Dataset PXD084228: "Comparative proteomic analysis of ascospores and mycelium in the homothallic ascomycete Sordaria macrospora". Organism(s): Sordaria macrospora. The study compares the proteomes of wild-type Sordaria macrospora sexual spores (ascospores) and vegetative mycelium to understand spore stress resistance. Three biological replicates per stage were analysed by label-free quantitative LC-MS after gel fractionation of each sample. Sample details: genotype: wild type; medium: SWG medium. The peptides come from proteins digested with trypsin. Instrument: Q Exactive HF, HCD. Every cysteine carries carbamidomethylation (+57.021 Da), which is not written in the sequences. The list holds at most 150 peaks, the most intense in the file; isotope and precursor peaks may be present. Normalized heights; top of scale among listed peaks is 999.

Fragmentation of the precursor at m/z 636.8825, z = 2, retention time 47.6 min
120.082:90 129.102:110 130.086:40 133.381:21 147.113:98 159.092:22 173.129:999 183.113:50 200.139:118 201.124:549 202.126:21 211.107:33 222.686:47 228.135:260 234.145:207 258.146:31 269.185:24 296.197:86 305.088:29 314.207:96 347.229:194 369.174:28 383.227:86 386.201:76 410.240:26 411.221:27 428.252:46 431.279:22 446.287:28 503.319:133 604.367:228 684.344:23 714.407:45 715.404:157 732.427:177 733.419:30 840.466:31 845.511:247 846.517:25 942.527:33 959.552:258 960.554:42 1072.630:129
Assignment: SLLNIQTGVLSK
Est. probability: 0.99
Modified residues: none; Bonds covered: 9 of 11; Precursor neutral mass: 1271.750 Da; Order taken from the database: S1-L2, G8-V9
Explained peaks: 147.113 y1, 234.145 y2, 347.229 y3, 503.319 y5, 604.367 y6, 732.427 y7, 845.511 y8, 959.552 y9, 1072.630 y10, 201.124 b2, 314.207 b3, 428.252 b4, 129.102 y1-H2O, 130.086 y1-NH3, 715.404 y7-NH3, 942.527 y9-NH3, 183.113 b2-H2O, 296.197 b3-H2O, 410.240 b4-H2O, 411.221 b4-NH3, 173.129 a2, 200.139 internal LN-CO, 228.135 internal LN, 258.146 internal TGV, 386.201 internal QTGV, 202.126 b2 M+1, 846.517 y8 M+1, 960.554 y9 M+1